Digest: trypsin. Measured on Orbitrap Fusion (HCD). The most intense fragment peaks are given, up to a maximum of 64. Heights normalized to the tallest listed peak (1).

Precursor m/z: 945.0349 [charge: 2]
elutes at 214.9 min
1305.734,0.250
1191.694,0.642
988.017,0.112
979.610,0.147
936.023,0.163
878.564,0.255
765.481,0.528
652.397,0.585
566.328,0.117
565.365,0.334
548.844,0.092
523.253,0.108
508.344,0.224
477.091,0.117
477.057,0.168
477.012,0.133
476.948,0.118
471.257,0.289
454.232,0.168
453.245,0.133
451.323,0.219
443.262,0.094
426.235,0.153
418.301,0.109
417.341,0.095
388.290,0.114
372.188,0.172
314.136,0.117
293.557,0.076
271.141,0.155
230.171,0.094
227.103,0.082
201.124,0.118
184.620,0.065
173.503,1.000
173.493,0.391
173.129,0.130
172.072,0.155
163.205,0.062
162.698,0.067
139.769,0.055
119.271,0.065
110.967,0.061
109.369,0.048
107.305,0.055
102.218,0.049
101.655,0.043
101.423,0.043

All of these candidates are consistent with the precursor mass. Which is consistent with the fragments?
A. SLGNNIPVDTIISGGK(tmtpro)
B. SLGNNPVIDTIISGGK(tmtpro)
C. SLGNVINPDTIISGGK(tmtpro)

(C)

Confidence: firm
Fragment assignments:
y1 451.323
y2 508.344
y3 565.365
y4 652.397
y5 765.481
y6 878.564
y7 979.610
y9 1191.694
y10 1305.734
b2 201.124
b4 372.188
b5 471.257
b5-18 453.245
b5-17 454.232
b6-18 566.328
a2 173.129
a5 443.262
internal-GN 172.072
internal-GNV 271.141
internal-PDT 314.136